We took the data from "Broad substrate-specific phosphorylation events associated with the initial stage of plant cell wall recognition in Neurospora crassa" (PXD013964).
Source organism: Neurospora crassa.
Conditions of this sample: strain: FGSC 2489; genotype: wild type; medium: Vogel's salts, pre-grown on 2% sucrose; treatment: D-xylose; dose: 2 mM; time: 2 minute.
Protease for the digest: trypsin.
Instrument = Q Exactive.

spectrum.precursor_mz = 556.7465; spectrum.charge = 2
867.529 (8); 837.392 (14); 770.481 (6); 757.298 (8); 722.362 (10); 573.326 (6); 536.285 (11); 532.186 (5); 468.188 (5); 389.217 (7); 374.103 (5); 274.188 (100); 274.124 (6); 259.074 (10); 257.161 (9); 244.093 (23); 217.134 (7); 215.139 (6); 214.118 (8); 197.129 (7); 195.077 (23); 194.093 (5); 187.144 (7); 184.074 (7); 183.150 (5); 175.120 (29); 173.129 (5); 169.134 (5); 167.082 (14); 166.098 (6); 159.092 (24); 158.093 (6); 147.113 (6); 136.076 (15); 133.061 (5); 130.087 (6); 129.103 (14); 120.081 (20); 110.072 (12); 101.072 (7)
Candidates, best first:
1) QM(+15.99)DWFDVR (99%)
Chemical formula: C49H69N13O15S; Mass error: +2.5 ppm; Share of listed intensity explained: 52%; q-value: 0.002; Source protein: ATP-dependent 6-phosphofructokinase (emp-3, Q7SI23); Observed mass: 1111.478 Da
Fragment matches: 101.072 is a1 | 120.081 is Imm-F | 158.093 is y1-NH3 | 159.092 is Imm-W | 175.120 is y1 | 257.161 is y2-NH3 | 259.074 is b2-NH3 | 274.188 is y2 | 374.103 is b3-NH3 | 389.217 is y3 | 536.285 is y4 | 722.362 is y5 | 837.392 is y6